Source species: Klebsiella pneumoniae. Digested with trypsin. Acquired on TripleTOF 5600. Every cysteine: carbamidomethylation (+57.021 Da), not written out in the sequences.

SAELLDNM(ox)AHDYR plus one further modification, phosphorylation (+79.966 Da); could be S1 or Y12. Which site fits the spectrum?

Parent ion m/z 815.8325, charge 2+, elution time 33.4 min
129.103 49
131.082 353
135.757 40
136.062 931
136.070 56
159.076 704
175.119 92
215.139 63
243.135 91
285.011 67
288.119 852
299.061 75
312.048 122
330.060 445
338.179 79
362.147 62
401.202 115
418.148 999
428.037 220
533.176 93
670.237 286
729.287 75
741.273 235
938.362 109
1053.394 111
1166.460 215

So it is Y12: SAELLDNM(ox)AHDY(ph)R. Modification at Y12 explains b2 at 159.076, b3 at 288.119 and y2 at 418.148; modification at S1 does not.

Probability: 0.99
Assignments:
131.082  a2
159.076  b2
175.119  y1
215.139  int EL-CO
243.135  int EL
288.119  b3
401.202  b4
418.148  y2
533.176  y3
670.237  y4
741.273  y5
1166.460  y9-CH4SO